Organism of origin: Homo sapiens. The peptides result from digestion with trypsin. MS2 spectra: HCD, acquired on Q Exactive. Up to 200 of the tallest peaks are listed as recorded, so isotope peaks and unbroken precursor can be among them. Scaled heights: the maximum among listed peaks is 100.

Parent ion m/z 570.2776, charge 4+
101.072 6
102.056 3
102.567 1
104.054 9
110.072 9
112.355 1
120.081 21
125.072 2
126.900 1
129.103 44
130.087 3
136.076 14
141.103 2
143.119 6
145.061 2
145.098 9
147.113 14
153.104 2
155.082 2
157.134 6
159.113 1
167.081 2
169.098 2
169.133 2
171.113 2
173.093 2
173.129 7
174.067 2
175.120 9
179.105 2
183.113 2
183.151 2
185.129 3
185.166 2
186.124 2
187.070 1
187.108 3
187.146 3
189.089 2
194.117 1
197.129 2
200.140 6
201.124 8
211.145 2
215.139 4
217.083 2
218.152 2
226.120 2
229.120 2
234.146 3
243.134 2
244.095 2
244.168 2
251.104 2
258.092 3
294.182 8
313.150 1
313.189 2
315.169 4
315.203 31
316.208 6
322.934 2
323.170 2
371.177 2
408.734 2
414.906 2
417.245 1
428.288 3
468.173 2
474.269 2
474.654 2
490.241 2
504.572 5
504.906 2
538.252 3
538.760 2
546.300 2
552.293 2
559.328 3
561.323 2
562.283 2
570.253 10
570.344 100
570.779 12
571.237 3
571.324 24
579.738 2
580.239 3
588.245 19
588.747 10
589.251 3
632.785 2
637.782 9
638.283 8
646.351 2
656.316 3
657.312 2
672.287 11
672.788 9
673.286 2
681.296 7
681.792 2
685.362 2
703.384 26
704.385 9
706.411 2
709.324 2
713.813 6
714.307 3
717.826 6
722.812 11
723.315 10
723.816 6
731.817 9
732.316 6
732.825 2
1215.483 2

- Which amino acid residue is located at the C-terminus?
  K, lysine.

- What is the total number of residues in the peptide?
  The peptide is 21 residues long.

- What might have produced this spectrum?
  1) KADSEEERDDVSTLGSMLPAK (prob. 0.99)

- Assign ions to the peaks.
  - 102.056: immonium E
- 104.054: immonium M
- 129.103: y1-H2O
- 130.087: y1-NH3
- 141.103: int. PA-CO
- 143.119: int. LG-CO
- 145.061: int. GS
- 147.113: y1
- 159.113: int. VS-CO
- 169.098: int. PA
- 171.113: int. LG
- 183.113: b2-NH3
- 183.151: int. LP-CO
- 187.070: int. AD
- 187.108: int. VS
- 187.146: int. TL-CO
- 189.089: int. ST
- 197.129: int. TL-H2O
- 200.140: b2
- 201.124: y2-NH3
- 211.145: int. LP
- 215.139: int. TL
- 217.083: int. SE
- 218.152: y2
- 315.169: b3
- 315.203: y3
- 316.208: y3 13C
- 408.734: y8++
- 428.288: y4
- 538.252: y20++++
- 559.328: y5
- 579.738: b10-NH3++
- 580.239: b10-NH3++ 13C
- 588.245: b10++
- 588.747: b10++ 13C
- 589.251: b10++ 13C2
- 637.782: b11++
- 638.283: b11++ 13C
- 646.351: y6
- 672.287: b12-H2O++
- 672.788: b12-H2O++ 13C
- 673.286: b12-H2O++ 13C2
- 681.296: b12++
- 681.792: b12++ 13C
- 685.362: y7-H2O
- 703.384: y7
- 704.385: y7 13C
- 722.812: b13-H2O++
- 723.315: b13-H2O++ 13C
- 723.816: b13-H2O++ 13C2
- 731.817: b13++
- 732.316: b13++ 13C